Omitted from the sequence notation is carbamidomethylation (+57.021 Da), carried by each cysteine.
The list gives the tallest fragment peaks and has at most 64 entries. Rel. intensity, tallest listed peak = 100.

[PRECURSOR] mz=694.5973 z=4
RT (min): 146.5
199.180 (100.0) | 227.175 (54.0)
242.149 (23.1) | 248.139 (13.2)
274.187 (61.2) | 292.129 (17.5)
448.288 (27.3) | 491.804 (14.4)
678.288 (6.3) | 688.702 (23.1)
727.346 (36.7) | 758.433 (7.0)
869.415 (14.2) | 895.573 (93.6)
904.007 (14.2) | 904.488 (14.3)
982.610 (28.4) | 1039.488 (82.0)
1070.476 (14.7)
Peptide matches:
- IIAGLETPDQGNIVFHGEDVSGHDVR	60%
Fragment matches: {"274.187": "y(2)+", "1070.476": "y(10)+", "727.346": "y(13)++", "869.415": "y(16)++", "1039.488": "y(19)++", "227.175": "b(2)+", "199.180": "a(2)+", "242.149": "internal-IAG"}

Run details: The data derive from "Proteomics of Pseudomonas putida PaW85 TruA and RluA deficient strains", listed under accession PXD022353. The sample derives from Pseudomonas putida KT2440. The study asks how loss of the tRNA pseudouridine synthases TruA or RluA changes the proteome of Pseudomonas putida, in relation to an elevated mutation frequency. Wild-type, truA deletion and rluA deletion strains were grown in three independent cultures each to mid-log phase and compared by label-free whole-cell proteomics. Recorded for this sample: strain: PaW85 (KT2440 isogenic); material: whole cells; genotype: rluA deletion; medium: M9 glucose + casamino acids; time: mid-log phase. Enzyme used for proteolysis: trypsin. MS/MS acquired on LTQ Orbitrap XL.